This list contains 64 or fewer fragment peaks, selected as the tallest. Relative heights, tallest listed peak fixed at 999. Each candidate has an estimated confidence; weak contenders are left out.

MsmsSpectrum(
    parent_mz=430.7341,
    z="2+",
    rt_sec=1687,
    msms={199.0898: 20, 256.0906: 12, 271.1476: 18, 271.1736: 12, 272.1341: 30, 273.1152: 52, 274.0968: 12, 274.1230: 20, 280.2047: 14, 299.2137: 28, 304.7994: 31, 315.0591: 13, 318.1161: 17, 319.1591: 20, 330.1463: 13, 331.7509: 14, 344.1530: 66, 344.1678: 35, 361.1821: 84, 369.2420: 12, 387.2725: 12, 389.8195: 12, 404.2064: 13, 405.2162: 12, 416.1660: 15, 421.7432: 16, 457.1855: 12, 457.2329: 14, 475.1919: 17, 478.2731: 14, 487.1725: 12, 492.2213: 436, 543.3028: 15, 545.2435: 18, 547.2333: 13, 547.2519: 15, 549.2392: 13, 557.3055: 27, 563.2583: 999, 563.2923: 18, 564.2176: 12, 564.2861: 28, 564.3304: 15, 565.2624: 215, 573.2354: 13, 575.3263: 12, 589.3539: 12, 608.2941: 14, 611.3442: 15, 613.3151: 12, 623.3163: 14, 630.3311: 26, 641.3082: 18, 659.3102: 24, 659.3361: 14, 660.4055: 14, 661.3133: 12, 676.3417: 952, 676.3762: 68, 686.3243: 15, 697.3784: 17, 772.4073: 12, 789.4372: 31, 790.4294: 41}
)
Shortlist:
1. ALLAMADR, 99%
PTMs: none; Formula: C36H65N11O11S; Theoretical neutral mass: 859.4586 Da; Error: -5.7 ppm; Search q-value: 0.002; From protein: Aminotransferase class I family protein (CCNA_02244, A0A0H3C9C3); Location: 211-218; Organism: Caulobacter vibrioides; Precursor neutral mass: 859.454 Da; Peptide ends: one end was not made by the enzyme; Order not shown by the fragments: A1-L2, A6-R8
Peak assignments:
| m/z | ion |
|---|---|
| 361.1821 | y3 |
| 492.2213 | y4 |
| 563.2583 | y5 |
| 676.3417 | y6 |
| 272.1341 | y2-H2O |
| 273.1152 | y2-NH3 |
| 344.1530 | y3-NH3 |
| 475.1919 | y4-NH3 |
| 545.2435 | y5-H2O |
| 659.3102 | y6-NH3 |
| 274.1230 | int. AMA |

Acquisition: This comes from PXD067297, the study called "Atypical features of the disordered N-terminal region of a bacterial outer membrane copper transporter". Sample organism: Caulobacter vibrioides NA1000. Conditions of this sample: strain: NA1000; medium: PYE. Digested with trypsin. Acquisition instrument: timsTOF Pro.